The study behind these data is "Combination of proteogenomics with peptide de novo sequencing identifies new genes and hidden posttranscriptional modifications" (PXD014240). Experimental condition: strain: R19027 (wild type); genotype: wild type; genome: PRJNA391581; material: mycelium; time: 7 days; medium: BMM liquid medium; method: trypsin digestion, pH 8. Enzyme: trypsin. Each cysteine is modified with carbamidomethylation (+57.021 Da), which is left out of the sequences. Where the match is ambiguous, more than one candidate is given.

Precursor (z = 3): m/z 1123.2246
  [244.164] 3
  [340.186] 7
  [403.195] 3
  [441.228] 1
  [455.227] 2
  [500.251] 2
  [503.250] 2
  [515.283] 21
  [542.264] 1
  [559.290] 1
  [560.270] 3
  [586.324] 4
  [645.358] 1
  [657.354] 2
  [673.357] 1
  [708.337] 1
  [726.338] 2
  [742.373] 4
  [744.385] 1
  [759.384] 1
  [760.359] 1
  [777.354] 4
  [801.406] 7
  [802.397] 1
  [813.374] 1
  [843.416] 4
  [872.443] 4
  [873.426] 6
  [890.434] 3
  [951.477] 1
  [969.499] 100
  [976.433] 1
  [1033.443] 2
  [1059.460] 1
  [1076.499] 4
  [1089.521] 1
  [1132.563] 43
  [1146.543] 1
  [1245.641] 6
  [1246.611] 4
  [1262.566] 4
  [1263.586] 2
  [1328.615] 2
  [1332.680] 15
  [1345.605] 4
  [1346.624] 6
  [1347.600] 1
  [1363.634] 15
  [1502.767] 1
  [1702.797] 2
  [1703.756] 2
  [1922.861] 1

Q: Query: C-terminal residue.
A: Lysine (K)

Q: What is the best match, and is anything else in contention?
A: MSPALNYLGEWTPLEYGISLYPAGSAAPSSPK 0.99

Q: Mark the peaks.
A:
mz,ion
244.164,y2
340.186,internal PLE
500.251,b5
503.250,internal PLEY
515.283,y5
560.270,internal PLEYG
586.324,y6
657.354,y7
673.357,internal PLEYGI
744.385,y8
777.354,b7
801.406,y9
872.443,y10
873.426,b8-NH3
890.434,b8
951.477,y11-H2O
969.499,y11
1059.460,b10-NH3
1076.499,b10
1132.563,y12
1245.641,y13
1262.566,b11
1332.680,y14
1345.605,b12-H2O
1346.624,b12-NH3
1363.634,b12
1502.767,y16
1702.797,b15
1922.861,b17

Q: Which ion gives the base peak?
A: The ion y11 accounts for m/z 969.499: the last 11 residues (PAGSAAPSSPK), charge 1+.

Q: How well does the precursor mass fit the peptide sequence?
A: Using the theoretical m/z of 1123.2234, one obtains an error of +1.1 ppm.

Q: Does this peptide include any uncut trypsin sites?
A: Count: 0.